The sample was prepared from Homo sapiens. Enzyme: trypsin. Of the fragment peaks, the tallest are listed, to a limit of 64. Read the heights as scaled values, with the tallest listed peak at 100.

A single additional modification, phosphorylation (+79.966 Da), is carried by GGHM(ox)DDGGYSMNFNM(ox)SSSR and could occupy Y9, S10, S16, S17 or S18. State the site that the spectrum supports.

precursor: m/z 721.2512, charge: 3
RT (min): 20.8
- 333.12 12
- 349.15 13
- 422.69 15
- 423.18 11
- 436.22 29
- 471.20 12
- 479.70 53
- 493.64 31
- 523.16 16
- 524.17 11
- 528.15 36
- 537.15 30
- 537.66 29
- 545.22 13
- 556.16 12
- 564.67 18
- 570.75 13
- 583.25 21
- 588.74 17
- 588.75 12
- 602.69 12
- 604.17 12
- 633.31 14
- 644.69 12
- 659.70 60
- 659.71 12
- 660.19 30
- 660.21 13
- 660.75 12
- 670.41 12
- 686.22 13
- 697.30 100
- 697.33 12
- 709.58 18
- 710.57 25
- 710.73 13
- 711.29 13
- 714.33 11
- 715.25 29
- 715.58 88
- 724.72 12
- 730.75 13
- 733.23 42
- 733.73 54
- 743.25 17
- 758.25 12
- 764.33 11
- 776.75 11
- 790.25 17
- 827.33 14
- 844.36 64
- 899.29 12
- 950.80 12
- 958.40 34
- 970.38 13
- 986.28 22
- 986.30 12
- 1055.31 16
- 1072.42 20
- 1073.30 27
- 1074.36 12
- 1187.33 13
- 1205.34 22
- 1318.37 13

With the modification at Y9, the peptide reads GGHM(ox)DDGGY(ph)SMNFNM(ox)SSSR. The modification must be on Y9, not on S10, to fit b9²⁺ at 493.64, y10²⁺ at 588.74 and b9 at 986.28. Checked against b12²⁺ at 659.70, y6 at 697.30 and y7 at 844.36: Y9 fits, no fit for S16. Placement on Y9 fits b12²⁺ at 659.70, y6 at 697.30 and y7 at 844.36; placement on S17 does not.

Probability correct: 99%
Ions assigned: 333.12: SMN internal, 349.15: y6²⁺, 422.69: y7²⁺, 436.22: y4, 479.70: y8²⁺, 493.64: b9²⁺, 528.15: b10-H2O²⁺, 537.15: b10²⁺, 545.22: y9²⁺, 583.25: y5, 588.74: y10²⁺, 659.70: b12²⁺, 686.22: b7, 697.30: y6, 715.25: p-H2O³⁺, 715.58: p-NH3³⁺, 724.72: b13-NH3²⁺, 733.23: b13²⁺, 743.25: b8, 790.25: b14²⁺, 827.33: y7-NH3, 844.36: y7, 950.80: b17²⁺, 958.40: y8, 986.28: b9, 1055.31: b10-H2O, 1072.42: y9-NH3, 1073.30: b10, 1318.37: b12